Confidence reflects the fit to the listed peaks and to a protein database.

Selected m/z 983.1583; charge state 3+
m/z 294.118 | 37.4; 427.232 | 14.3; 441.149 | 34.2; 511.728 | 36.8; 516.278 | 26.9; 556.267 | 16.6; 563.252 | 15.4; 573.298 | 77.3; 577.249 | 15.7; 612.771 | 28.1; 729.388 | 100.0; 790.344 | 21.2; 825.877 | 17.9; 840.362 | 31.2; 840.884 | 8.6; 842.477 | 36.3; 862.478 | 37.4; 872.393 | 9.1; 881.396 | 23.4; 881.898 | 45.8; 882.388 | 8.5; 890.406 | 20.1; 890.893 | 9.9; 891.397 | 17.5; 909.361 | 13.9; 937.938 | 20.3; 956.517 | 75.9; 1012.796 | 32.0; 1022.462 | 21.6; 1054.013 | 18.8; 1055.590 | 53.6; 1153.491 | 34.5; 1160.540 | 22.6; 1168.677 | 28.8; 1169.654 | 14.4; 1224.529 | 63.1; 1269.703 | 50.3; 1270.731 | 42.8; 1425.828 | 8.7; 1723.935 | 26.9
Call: (fo)-HQM(ox)PAYHLMAPGGSGVTLVNIGVGPSNAK - 35%
Identified fragments: 516.278 (y(5)), 573.298 (y(6)), 729.388 (y(8)), 842.477 (y(9)), 956.517 (y(10)), 1055.590 (y(11)), 1168.677 (y(12)), 1269.703 (y(13)), 1425.828 (y(15)), 1723.935 (y(19)), 862.478 (y(19)^2), 294.118 (b(2)), 441.149 (b(3)), 909.361 (b(7)), 1022.462 (b(8)), 511.728 (b(8)^2), 1153.491 (b(9)), 577.249 (b(9)^2), 1224.529 (b(10)), 612.771 (b(10)^2), 790.344 (b(15)^2), 890.406 (b(17)^2), 556.267 (y(6)-NH3), 881.396 (b(17)-H2O^2), 881.898 (b(17)-NH3^2), 937.938 (b(18)-H2O^2)

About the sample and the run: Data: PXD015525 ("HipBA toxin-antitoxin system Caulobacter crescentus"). Organism(s): Caulobacter vibrioides NA1000. Sample conditions: strain: NA1000; material: cells; genotype: wild type; time: exponential phase; medium: PYE; extract: SCX fraction, IMAC phosphopeptide enrichment. Cleavage enzyme: trypsin. For these measurements the instrument was Q Exactive and fragmentation was done by HCD.